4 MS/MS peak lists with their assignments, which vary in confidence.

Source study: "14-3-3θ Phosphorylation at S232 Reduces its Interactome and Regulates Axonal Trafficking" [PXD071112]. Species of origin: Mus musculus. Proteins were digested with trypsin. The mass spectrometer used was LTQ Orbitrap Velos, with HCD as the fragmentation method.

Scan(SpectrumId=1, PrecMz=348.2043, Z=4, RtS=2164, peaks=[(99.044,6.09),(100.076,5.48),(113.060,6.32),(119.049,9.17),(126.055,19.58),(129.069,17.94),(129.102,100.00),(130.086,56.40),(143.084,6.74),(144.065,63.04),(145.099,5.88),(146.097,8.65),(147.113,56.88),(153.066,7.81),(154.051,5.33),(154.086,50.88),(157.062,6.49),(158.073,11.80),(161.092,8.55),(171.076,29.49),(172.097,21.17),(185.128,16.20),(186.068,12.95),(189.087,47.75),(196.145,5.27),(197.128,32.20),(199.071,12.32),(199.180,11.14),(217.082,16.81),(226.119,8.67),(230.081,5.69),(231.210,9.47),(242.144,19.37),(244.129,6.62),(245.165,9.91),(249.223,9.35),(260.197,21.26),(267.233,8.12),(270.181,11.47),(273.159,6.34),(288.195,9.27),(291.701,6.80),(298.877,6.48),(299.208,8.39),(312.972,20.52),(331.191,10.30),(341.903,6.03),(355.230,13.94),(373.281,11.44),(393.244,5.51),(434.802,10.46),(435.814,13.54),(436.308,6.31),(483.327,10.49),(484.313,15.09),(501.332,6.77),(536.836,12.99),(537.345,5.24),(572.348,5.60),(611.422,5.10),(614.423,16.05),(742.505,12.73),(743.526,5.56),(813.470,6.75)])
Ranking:
1. TDTSDKKLQLIK (secure)
Bond coverage: 8 of 11 | From protein: 14-3-3 protein theta (Ywhaq, P68254) | Taxon: Mus musculus | Stretches of unproven order: T1-D2, S4-D5
Labelled peaks: 129.10 [y1-18] | 130.09 [y1-17] | 147.11 [y1] | 189.09 [a2] | 199.07 [b2-18] | 217.08 [b2] | 260.20 [y2] | 299.21 [y5-17(2+)] | 373.28 [y3] | 435.81 [y7(2+)] | 483.33 [y4-18] | 484.31 [y4-17] | 501.33 [y4] | 536.84 [y9(2+)] | 614.42 [y5]

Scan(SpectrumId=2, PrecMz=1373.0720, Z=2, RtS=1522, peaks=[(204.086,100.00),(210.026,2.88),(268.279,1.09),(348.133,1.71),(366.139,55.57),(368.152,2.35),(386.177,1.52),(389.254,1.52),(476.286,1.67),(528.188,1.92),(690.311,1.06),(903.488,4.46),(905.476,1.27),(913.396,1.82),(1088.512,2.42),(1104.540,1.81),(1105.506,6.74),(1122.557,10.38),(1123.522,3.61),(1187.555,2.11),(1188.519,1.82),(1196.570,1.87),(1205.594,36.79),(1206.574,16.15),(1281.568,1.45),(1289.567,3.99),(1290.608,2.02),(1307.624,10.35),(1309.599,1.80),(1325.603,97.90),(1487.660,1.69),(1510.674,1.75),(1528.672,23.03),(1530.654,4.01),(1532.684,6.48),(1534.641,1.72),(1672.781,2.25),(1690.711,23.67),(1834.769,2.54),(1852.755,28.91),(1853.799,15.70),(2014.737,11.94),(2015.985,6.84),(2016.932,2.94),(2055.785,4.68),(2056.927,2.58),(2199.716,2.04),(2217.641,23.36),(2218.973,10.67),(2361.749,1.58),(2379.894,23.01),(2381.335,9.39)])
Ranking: unknown

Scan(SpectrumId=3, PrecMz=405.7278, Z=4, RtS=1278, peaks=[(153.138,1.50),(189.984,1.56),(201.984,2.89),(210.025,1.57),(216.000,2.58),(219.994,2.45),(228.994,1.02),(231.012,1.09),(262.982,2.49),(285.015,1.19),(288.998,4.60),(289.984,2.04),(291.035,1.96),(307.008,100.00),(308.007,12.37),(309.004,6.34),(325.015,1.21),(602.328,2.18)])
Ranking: none found

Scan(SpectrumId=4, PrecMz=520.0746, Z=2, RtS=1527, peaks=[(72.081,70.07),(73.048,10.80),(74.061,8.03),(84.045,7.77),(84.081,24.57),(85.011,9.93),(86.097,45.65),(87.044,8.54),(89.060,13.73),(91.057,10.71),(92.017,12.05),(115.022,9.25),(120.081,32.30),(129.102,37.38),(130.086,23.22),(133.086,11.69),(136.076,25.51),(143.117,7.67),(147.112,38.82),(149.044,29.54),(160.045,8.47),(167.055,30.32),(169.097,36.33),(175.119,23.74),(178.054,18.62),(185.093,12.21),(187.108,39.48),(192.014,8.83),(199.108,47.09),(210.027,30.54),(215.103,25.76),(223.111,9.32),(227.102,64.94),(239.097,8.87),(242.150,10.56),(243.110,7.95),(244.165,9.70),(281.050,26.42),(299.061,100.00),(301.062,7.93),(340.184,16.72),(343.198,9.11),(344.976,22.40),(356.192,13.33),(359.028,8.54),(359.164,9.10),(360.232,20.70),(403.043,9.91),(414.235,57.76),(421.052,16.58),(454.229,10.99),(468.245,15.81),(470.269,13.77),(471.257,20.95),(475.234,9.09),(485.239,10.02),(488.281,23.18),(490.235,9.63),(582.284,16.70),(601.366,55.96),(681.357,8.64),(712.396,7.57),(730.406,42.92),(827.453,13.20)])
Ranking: unidentified